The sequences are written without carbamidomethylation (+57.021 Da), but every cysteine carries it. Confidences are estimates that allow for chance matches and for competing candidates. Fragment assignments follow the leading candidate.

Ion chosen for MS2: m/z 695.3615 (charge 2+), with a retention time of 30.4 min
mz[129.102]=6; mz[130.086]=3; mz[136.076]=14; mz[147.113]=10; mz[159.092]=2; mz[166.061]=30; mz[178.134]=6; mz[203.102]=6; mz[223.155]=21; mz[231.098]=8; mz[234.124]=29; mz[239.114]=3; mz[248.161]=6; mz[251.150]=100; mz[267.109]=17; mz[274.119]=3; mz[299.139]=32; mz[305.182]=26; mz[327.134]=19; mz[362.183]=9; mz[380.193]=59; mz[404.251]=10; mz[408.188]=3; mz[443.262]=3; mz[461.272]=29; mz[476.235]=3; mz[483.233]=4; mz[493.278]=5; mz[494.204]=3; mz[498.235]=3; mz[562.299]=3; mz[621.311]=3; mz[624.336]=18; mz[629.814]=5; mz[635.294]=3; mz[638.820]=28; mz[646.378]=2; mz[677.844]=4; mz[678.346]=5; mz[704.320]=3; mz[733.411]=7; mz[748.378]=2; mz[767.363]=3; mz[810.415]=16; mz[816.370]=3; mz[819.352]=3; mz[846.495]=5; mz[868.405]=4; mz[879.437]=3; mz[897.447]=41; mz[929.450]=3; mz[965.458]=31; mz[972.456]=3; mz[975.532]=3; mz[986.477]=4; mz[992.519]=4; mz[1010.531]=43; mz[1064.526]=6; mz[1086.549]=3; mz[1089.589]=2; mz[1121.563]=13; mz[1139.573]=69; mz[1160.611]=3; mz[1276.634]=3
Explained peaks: 147.11 = y1 | 248.16 = y2 | 305.18 = y3 | 404.25 = y4 | 461.27 = y5 | 624.34 = y6 | 810.42 = y7 | 897.45 = y8 | 1010.53 = y9 | 1139.57 = y10 | 1276.63 = y11 | 638.82 = y11++ | 251.15 = b2 | 380.19 = b3 | 493.28 = b4 | 929.45 = b7 | 986.48 = b8 | 129.10 = y1-H2O | 130.09 = y1-NH3 | 443.26 = y5-H2O | 879.44 = y8-H2O | 992.52 = y9-H2O | 1121.56 = y10-H2O | 629.81 = y11-H2O++ | 362.18 = b3-H2O | 562.30 = b5-H2O | 748.38 = b6-H2O | 223.16 = a2 | 239.11 = internal-HE-CO | 267.11 = internal-HE | 274.12 = internal-SW | 494.20 = internal-SWYG | 136.08 = Imm-Y | 159.09 = Imm-W
Match: LHEISWYGVGTK [99%]
Mods: none
Chemical formula: C65H96N16O18
Theoretical neutral mass: 1388.7089 Da
Precursor error: -0.3 ppm
Cleavages seen: 11 of 11
Organism: Flavobacterium johnsoniae
Measured neutral mass: 1388.708 Da
Probably mixed in: TEANELSDSIALK (2+), giving 231.10 = b2 | 646.38 = y6 | 733.41 = y7 | 846.50 = y8 | 975.53 = y9 | 1160.61 = y11

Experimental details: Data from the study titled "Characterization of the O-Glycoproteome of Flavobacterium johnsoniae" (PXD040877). The material is from Flavobacterium johnsoniae UW101. Conditions of this sample: strain: UW101; extract: SDS-PAGE gel bands, trypsin digest. The digestion used trypsin. Data acquired on Orbitrap Fusion Lumos.